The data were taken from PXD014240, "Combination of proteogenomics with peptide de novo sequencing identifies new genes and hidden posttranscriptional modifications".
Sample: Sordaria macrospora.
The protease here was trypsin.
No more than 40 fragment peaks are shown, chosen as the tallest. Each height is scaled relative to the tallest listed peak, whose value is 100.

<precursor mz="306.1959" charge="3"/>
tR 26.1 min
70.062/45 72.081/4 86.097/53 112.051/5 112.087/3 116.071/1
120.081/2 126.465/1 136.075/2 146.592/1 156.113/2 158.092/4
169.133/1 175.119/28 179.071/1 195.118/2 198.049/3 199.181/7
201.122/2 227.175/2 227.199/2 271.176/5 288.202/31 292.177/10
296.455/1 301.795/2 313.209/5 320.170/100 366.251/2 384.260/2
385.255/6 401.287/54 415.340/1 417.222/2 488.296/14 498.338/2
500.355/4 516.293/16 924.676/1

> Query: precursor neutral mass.
That works out to 915.566 Da: (m/z − 1.00728) × 3.

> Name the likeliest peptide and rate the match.
1) RYPVLLR (very high, 99%)

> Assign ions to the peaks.
V immonium (72.081), L/I immonium (86.097), R-NH3 immonium (112.087), Y immonium (136.075), y1-NH3+ (158.092), y1+ (175.119), internal LL-CO (199.181), internal LL (227.175), y2-NH3+ (271.176), y2+ (288.202), a2+ (292.177), b2+ (320.170), y3-NH3+ (384.260), y3+ (401.287), b3+ (417.222), a4+ (488.296), y4+ (500.355), b4+ (516.293)

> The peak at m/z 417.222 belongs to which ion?
m/z 417.222 is due to b3+, that is, the first 3 residues (RYP), charge 1+.

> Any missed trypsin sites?
1: after R1.